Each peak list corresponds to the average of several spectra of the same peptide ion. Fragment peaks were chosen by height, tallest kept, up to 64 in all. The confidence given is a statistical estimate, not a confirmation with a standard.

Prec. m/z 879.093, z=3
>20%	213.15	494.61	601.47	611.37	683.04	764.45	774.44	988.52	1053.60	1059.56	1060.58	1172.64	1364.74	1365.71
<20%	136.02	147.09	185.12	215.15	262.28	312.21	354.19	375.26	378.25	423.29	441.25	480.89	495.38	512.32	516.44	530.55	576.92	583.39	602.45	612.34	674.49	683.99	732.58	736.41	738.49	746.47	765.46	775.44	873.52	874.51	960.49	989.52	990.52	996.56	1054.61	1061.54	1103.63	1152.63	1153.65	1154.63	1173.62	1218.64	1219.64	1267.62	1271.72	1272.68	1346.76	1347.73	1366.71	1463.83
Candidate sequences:
1) SEHSAVYVDALVPDVGGNSHPELDK [firm, 99%]
Modified residues: none
Molecular formula: C114H175N31O41
Backbone bonds with an ion: 19 of 24
Fragment annotation: [(1364.74, "y13"), (1059.56, "b10"), (683.04, "y13++"), (1365.71, "y13 isotope"), (601.47, "y5"), (1172.64, "b11"), (611.37, "b6"), (1060.58, "b10 isotope"), (1053.60, "y10"), (774.44, "b7"), (988.52, "b9"), (1152.63, "y11"), (1173.62, "b11 isotope"), (530.55, "b10++"), (873.52, "b8"), (576.92, "y11++"), (512.32, "b5"), (1271.72, "b12"), (746.47, "a7"), (136.02, "immonium Y"), (1054.61, "y10 isotope"), (960.49, "a9"), (989.52, "b9 isotope"), (775.44, "b7 isotope"), (602.45, "y5 isotope"), (1153.65, "y11 isotope"), (996.56, "y9"), (1346.76, "y13-H2O"), (738.49, "y6"), (1272.68, "b12 isotope"), (612.34, "b6 isotope"), (1463.83, "y14"), (874.51, "b8 isotope"), (441.25, "b4"), (1267.62, "y12"), (147.09, "y1"), (262.28, "y2"), (354.19, "b3"), (375.26, "y3")]

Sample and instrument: Material from Zea mays was analysed. Dissociation method: HCD. Fragment m/z values are accurate only to about 0.5.